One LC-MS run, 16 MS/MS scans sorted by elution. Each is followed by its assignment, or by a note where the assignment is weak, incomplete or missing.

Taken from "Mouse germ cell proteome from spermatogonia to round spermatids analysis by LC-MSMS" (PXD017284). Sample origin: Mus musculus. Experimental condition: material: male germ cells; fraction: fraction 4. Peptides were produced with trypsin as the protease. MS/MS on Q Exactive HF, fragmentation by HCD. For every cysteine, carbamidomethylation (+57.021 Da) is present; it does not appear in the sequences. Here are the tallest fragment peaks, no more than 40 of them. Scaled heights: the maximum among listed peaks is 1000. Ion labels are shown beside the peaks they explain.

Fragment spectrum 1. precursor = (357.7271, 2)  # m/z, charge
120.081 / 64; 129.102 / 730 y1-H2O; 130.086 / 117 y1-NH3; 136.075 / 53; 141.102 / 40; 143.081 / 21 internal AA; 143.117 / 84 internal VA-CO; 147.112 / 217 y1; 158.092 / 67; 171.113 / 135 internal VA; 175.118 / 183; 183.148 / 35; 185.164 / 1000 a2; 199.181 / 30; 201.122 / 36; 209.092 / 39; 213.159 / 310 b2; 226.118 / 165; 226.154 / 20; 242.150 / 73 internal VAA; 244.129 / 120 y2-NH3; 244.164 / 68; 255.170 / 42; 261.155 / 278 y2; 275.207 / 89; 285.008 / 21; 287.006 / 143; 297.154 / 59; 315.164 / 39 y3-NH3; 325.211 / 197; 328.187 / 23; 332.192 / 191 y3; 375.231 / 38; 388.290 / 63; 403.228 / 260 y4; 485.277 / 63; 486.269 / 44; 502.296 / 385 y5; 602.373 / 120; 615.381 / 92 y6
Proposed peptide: VLVAANK [99%]
Monoisotopic mass: 713.4436 Da
Precursor mass error: -5.5 ppm
Share of listed intensity explained: 70%
Order not fixed by the main ion series: none

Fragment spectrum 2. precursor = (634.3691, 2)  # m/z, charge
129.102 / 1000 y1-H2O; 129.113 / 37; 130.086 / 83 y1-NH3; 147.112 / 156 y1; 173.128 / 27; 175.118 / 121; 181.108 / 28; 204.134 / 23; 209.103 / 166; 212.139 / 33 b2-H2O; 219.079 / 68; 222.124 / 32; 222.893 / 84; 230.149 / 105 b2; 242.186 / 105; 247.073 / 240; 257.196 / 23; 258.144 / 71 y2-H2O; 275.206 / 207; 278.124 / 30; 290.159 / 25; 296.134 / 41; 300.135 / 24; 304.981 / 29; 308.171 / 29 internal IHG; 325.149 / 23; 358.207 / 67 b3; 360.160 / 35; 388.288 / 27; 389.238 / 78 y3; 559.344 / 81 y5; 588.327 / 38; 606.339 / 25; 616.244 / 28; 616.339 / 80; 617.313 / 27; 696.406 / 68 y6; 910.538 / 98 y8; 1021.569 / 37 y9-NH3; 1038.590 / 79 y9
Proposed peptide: TKQTIHGILEK [99%]
Monoisotopic mass: 1266.7296 Da
Precursor mass error: -4.7 ppm
Share of listed intensity explained: 55%
Protein's organism: Mus musculus
Order not fixed by the main ion series: T1-K2, T4-I5, G7-I8, L9-E10

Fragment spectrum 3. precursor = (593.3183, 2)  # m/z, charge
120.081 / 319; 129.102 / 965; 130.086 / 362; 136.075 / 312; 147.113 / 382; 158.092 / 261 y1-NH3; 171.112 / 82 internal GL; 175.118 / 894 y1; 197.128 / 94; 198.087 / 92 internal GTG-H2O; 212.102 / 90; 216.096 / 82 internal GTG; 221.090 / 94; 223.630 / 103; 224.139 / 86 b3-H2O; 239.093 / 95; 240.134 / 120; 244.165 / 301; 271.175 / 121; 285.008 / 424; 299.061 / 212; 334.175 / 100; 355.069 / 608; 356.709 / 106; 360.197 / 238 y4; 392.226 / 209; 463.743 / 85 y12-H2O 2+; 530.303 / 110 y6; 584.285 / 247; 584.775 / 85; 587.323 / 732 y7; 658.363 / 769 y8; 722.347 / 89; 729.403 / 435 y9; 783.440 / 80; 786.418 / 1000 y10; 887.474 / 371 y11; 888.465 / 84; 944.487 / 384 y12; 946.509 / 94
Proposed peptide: AGLGTGAAGGIGAGR [99%]
Monoisotopic mass: 1184.6262 Da
Precursor mass error: -3.5 ppm
Share of listed intensity explained: 50%
Protein's organism: Mus musculus
Order not fixed by the main ion series: A1-L3, G10-I11, G12-G14

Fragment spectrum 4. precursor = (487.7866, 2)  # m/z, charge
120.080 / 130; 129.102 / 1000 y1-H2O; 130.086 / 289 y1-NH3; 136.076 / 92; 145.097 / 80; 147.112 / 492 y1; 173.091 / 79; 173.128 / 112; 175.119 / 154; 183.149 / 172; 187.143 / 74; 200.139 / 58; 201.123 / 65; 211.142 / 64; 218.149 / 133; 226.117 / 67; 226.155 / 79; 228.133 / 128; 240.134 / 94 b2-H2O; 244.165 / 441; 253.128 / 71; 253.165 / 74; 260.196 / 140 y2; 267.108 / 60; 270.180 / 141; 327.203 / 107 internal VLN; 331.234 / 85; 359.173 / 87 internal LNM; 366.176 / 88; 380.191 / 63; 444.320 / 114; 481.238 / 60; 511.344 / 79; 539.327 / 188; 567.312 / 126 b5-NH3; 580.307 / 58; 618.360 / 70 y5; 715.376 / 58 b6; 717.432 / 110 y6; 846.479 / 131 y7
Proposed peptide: KEVLNMLK [99%]
Monoisotopic mass: 973.5630 Da
Precursor mass error: -4.5 ppm
Share of listed intensity explained: 47%
Protein's organism: Mus musculus
Order not fixed by the main ion series: L4-M6

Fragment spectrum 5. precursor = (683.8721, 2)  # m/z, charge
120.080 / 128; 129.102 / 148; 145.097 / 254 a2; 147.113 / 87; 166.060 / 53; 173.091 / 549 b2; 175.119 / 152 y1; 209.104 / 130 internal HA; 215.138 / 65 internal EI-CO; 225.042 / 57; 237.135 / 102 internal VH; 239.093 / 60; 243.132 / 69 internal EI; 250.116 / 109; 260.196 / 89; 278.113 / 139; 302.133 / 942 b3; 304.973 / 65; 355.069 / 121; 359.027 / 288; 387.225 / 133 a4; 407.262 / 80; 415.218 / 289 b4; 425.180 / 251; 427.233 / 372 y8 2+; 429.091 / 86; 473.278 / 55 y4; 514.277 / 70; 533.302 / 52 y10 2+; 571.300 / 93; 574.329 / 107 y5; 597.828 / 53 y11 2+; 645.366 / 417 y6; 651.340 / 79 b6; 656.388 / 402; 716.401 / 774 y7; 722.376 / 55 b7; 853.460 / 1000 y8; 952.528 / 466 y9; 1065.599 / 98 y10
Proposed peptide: TAEIVHAATANLR [99%]
Monoisotopic mass: 1365.7365 Da
Precursor mass error: -5.0 ppm
Share of listed intensity explained: 73%
Protein's organism: Mus musculus
Order not fixed by the main ion series: T1-A2, A10-L12

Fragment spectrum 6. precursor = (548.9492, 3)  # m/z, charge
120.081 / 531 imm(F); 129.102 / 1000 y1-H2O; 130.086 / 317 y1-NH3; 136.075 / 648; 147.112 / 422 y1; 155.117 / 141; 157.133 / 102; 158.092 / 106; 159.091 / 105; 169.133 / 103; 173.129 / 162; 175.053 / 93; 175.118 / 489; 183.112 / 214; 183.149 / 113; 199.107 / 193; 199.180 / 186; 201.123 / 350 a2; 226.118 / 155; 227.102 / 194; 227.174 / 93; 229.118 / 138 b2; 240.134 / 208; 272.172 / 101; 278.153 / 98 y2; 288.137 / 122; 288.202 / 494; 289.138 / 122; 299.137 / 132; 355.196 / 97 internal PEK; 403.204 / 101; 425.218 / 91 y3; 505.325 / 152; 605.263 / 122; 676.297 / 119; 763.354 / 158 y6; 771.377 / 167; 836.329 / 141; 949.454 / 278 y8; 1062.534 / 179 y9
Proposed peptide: IDPEKLSVNSHFMK [99%]
Monoisotopic mass: 1643.8341 Da
Precursor mass error: -5.1 ppm
Share of listed intensity explained: 42%
Protein's organism: Mus musculus
Order not fixed by the main ion series: I1-D2, P3-K5, S7-V8, N9-H11

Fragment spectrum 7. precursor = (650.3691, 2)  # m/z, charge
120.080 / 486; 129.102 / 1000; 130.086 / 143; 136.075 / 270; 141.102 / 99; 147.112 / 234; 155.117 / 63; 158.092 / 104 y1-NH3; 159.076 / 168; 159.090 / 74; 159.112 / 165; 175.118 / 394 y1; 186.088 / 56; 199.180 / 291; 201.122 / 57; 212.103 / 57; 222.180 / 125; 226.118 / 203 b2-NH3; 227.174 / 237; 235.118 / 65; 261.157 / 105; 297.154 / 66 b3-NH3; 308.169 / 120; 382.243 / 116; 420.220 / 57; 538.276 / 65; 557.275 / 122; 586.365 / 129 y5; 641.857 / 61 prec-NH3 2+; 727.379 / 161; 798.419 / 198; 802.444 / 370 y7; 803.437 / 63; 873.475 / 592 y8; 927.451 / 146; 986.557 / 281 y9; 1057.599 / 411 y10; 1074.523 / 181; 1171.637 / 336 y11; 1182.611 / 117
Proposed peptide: KNALASEIQGLR [99%]
Monoisotopic mass: 1298.7306 Da
Precursor mass error: -5.4 ppm
Share of listed intensity explained: 37%
Protein's organism: Mus musculus
Order not fixed by the main ion series: S6-E7, I8-L11

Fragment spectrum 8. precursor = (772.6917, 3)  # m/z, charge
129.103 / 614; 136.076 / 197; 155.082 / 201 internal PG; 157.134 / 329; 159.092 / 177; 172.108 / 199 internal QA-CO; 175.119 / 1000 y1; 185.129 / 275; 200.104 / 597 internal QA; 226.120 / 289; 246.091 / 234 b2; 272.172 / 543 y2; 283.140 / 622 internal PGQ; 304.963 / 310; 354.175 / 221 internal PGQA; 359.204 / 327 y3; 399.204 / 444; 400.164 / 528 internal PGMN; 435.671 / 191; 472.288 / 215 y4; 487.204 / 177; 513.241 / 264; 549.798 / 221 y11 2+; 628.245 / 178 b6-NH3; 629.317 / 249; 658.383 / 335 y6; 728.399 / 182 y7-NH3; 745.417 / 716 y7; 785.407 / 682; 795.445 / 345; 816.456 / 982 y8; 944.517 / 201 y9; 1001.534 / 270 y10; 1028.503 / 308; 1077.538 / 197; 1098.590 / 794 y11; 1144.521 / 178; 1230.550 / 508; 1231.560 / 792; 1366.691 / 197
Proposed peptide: MNSPSQSSPGMNPGQASSVLSPR [99%]
Monoisotopic mass: 2315.0634 Da
Precursor mass error: -4.4 ppm
Share of listed intensity explained: 56%
Protein's organism: Mus musculus
Order not fixed by the main ion series: M1-N2, S3-N12, S18-V19

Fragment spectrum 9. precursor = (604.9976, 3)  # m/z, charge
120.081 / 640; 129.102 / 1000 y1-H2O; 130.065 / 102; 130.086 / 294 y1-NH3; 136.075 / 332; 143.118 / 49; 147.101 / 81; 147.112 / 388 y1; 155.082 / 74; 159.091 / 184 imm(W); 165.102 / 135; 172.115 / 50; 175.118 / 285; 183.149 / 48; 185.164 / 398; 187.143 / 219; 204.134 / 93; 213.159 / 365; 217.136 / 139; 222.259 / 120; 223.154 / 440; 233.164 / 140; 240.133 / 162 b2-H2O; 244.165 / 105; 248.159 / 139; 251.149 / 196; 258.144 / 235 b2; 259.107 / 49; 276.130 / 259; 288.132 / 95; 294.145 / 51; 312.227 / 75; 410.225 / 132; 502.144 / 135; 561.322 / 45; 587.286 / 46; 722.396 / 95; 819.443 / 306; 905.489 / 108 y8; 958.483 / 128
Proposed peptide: KETWILHSQISTIEK [60%]

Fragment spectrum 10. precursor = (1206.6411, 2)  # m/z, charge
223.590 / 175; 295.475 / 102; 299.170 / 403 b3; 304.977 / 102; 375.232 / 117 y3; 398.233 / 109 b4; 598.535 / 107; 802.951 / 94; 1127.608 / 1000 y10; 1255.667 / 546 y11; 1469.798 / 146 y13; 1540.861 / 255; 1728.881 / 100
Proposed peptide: GLQVGQTSTATIQPSQQAQIVTR [90%]
Monoisotopic mass: 2411.2769 Da
Precursor mass error: -3.8 ppm
Share of listed intensity explained: 71%
Protein's organism: Mus musculus
Order not fixed by the main ion series: G1-Q3, G5-A10, T11-I12, P14-I20, V21-R23

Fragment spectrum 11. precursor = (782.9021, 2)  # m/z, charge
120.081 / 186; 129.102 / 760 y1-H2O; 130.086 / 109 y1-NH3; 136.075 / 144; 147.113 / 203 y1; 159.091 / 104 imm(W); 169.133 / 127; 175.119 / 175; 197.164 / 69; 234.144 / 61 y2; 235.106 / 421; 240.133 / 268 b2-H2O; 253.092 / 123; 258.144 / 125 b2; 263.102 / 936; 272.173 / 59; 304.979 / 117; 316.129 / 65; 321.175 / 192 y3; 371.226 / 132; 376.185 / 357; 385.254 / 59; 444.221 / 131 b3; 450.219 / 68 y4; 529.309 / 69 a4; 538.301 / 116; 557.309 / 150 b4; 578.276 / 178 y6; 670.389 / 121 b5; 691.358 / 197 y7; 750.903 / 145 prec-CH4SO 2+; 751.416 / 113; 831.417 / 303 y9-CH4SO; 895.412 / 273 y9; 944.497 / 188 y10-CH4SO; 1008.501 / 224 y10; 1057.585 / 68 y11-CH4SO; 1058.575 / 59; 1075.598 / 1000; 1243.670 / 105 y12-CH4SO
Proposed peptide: KEWLLGM[Oxidation]LGAESSK [99%]
Monoisotopic mass: 1563.7967 Da
Precursor mass error: -4.5 ppm
Share of listed intensity explained: 49%
Protein's organism: Mus musculus
Order not fixed by the main ion series: K1-E2, G6-M7, G9-A10

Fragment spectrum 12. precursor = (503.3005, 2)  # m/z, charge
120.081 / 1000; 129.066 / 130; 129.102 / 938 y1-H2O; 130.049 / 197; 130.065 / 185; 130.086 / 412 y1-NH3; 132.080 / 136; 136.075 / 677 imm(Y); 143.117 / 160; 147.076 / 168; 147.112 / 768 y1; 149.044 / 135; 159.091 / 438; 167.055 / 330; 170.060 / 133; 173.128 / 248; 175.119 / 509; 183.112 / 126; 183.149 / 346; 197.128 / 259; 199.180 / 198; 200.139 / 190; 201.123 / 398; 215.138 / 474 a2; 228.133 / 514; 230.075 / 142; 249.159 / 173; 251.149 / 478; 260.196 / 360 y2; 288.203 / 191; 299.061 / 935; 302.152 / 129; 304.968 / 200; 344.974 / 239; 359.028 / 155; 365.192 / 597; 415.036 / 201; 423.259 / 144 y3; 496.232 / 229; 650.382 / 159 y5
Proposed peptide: ELINIYLK [95%]
Monoisotopic mass: 1004.5906 Da
Precursor mass error: -4.2 ppm
Share of listed intensity explained: 29%
Protein's organism: Mus musculus
Order not fixed by the main ion series: E1-I3, N4-I5

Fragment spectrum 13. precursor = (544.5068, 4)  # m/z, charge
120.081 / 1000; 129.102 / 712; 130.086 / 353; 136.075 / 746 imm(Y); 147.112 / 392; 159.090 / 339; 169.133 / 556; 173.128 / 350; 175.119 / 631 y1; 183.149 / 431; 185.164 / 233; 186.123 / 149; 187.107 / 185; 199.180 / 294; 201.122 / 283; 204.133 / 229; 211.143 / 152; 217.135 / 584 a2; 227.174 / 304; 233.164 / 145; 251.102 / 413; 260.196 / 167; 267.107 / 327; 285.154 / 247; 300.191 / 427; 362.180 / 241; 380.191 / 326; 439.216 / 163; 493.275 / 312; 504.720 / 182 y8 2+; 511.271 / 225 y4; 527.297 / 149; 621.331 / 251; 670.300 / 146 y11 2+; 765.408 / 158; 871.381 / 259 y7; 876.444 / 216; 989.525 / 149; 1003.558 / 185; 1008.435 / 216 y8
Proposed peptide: IMDYSLLMSIHNMDHAQR [90%]
Monoisotopic mass: 2174.0071 Da
Precursor mass error: -4.1 ppm
Share of listed intensity explained: 23%
Protein's organism: Mus musculus
Order not fixed by the main ion series: I1-L7, M8-I10, N12-D14, H15-Q17
Probably mixed in: HELLQPFNVLYEK, charge 3, m/z 543.96; its peaks: 147.112 [y1], 267.107 [b2], 380.191 [b3], 439.216 [y3], 493.275 [b4], 621.331 [b5], 765.408 [y6]

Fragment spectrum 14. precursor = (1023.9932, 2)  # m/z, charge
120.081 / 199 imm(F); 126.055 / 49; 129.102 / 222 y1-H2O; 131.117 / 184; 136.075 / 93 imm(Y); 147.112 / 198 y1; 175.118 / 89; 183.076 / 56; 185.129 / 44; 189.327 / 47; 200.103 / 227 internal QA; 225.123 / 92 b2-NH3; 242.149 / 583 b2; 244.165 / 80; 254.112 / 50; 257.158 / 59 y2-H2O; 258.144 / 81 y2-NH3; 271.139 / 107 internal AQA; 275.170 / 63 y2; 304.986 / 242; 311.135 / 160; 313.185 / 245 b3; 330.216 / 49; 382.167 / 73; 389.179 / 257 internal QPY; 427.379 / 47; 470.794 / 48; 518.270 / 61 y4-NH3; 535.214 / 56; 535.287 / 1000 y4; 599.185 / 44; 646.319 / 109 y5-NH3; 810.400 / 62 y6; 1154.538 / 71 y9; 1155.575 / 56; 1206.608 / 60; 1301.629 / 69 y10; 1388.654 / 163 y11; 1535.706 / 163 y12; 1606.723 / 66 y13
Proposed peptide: IQAQAFSFDQTFQPYQK [99%]
Monoisotopic mass: 2045.9847 Da
Precursor mass error: -6.3 ppm
Share of listed intensity explained: 75%
Protein's organism: Mus musculus
Order not fixed by the main ion series: I1-Q2, D9-T11, F12-Q13, P14-Y15

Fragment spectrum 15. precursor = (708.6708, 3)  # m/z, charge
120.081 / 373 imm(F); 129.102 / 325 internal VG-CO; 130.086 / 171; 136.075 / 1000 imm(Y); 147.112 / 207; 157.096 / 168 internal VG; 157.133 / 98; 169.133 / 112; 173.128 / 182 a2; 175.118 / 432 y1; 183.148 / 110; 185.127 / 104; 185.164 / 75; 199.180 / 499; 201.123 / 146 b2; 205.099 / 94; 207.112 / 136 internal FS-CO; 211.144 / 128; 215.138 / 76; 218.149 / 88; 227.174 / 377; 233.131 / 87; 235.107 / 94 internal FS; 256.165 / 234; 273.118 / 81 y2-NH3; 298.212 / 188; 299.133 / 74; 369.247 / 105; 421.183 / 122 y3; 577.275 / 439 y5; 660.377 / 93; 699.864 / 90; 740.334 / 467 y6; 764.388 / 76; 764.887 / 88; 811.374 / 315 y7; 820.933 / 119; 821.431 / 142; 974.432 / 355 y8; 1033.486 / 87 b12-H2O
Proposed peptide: ISGTAFSVGSGSVYAYGVMDR [90%]
Monoisotopic mass: 2122.9994 Da
Precursor mass error: -4.1 ppm
Share of listed intensity explained: 58%
Protein's organism: Mus musculus
Order not fixed by the main ion series: I1-S2, G3-V13, G17-V18, M19-D20

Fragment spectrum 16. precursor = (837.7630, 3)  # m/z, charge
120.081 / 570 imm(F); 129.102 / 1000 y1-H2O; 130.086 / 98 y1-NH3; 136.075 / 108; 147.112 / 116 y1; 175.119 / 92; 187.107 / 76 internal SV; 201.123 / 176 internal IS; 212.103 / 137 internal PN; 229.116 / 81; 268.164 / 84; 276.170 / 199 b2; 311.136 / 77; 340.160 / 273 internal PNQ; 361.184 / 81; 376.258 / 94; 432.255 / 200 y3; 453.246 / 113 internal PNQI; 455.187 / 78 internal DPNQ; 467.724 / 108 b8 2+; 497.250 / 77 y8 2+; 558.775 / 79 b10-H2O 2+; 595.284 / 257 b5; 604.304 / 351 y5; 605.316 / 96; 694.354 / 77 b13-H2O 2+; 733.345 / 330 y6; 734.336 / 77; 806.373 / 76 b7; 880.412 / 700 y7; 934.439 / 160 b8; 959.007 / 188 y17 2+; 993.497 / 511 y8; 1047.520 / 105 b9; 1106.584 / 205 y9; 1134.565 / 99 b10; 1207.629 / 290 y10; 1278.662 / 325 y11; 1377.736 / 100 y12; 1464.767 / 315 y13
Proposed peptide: FKGFDPNQISVATLLFEGDREK [99%]
Monoisotopic mass: 2510.2805 Da
Precursor mass error: -5.3 ppm
Share of listed intensity explained: 90%
Protein's organism: Mus musculus
Order not fixed by the main ion series: F1-K2, G3-D5, P6-N7, G18-D19, R20-E21